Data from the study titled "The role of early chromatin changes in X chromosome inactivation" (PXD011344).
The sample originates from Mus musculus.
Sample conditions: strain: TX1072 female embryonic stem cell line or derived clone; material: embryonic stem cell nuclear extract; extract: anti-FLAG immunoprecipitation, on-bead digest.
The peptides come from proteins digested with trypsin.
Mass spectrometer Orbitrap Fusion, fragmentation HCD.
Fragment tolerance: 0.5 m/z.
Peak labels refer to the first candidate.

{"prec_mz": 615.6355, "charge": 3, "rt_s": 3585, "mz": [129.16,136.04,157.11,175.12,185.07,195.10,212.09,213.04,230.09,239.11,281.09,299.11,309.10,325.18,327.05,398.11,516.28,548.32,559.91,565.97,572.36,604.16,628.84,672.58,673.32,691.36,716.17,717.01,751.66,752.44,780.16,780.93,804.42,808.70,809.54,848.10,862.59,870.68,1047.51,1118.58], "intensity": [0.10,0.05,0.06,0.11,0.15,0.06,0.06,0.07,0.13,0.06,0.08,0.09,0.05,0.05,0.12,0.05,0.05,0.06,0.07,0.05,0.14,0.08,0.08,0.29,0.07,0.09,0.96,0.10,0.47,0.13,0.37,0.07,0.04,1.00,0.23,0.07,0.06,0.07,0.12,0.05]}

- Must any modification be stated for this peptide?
  The answer is no.

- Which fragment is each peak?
  * 808.70 = y14(2+)
* 716.17 = y11(2+)
* 751.66 = y12(2+)
* 780.16 = y13(2+)
* 672.58 = y10(2+)
* 572.36 = y8(2+)
* 230.09 = b2
* 327.05 = b4-NH3
* 175.12 = y1
* 628.84 = y9(2+)
* 213.04 = b2-NH3
* 157.11 = y1-H2O
* 548.32 = y4
* 212.09 = b2-H2O
* 398.11 = b5-NH3
* 136.04 = imm. Y

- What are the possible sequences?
    DNGGASSILYRYPFER, 99%

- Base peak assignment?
  m/z 808.70 corresponds to y14(2+), i.e. the last 14 residues (GGASSILYRYPFER), charge 2+.

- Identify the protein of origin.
  Beta-2-syntrophin (Sntb2, Q61235), residues 452 to 467.